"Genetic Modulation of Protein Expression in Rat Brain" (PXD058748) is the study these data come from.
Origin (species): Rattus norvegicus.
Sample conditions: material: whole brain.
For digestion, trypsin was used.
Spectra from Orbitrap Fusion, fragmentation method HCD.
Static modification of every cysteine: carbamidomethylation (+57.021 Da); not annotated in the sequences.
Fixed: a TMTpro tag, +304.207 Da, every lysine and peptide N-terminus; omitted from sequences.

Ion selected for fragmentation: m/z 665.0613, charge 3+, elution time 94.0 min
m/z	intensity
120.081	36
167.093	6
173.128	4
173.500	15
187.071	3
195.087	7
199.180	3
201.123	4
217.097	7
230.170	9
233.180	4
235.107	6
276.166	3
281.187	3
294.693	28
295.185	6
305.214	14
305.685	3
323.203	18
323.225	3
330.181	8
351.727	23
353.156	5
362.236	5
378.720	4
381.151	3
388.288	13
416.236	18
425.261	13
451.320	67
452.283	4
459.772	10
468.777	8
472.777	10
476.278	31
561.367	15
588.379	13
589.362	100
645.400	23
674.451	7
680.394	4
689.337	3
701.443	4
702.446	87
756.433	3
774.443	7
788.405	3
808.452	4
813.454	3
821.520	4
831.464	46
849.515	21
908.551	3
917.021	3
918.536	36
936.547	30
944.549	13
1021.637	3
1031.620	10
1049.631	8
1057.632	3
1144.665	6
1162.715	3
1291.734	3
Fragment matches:
451.32 → y(1)
588.38 → y(2)
294.69 → y(2)++
645.40 → y(3)
323.20 → y(3)++
774.44 → y(4)
831.46 → y(5)
416.24 → y(5)++
944.55 → y(6)
472.78 → y(6)++
1057.63 → y(7)
1144.67 → y(8)
1291.73 → y(9)
362.24 → b(1)
476.28 → b(2)
589.36 → b(3)
702.45 → b(4)
849.52 → b(5)
936.55 → b(6)
1049.63 → b(7)
1162.72 → b(8)
756.43 → y(4)-H2O
378.72 → y(4)-H2O++
813.45 → y(5)-H2O
918.54 → b(6)-H2O
1031.62 → b(7)-H2O
561.37 → a(3)
674.45 → a(4)
821.52 → a(5)
908.55 → a(6)
1021.64 → a(7)
167.09 → internal-GH-CO
173.13 → internal-SL-CO
187.07 → internal-GE
195.09 → internal-GH
201.12 → internal-SL
217.10 → internal-FS-H2O
235.11 → internal-FS
381.15 → internal-GEGH
120.08 → immonium F
305.21 → whole tag
Match: GNLLFSLIGEGHK 99%
Formula: C79[13C]14H151N19[15N]4O24
Precursor error: -1.6 ppm
Share of listed intensity explained: 82%
Bond coverage: 12 of 12
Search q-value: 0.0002
Source protein: NHL repeat containing 2 (Nhlrc2, A0ABK0M4I3)
Protein's organism: Rattus norvegicus
Order not shown by the fragments: none